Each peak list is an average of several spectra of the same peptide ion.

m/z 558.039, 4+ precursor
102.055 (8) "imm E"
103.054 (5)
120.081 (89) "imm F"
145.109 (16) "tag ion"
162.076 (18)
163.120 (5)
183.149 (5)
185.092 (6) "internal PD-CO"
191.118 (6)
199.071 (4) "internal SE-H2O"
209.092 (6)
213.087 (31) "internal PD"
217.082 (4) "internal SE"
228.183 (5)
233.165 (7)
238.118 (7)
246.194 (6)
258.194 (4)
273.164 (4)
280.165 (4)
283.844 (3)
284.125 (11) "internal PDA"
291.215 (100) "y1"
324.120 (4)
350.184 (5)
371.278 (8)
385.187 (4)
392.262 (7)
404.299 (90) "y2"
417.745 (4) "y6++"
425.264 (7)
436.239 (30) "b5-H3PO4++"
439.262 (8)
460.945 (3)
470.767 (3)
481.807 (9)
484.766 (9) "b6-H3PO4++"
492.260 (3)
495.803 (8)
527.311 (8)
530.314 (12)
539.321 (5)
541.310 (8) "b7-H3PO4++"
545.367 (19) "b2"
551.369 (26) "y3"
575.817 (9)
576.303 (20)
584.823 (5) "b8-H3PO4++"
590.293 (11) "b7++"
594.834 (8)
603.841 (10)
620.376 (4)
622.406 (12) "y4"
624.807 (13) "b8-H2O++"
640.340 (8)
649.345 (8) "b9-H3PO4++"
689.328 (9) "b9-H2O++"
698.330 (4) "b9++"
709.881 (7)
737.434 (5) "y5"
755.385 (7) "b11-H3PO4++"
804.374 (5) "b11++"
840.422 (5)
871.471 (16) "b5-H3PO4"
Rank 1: [iTRAQ4plex]-QK[iTRAQ4plex]PC[Carbamidomethyl]S[Phospho]PLSEPDAFLK[iTRAQ4plex] (confidence 99%)
Formula: C88[13C]9H158N22[15N]3O30PS
Monoisotopic mass: 2228.1278 Da
Intensity explained: 69%
Protein's organism: Mus musculus
Order not shown by the fragments: Q1-K2, P3-L7, S8-E9

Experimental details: The origin of the sample is Mus musculus. Tandem mass spectra were obtained by HCD.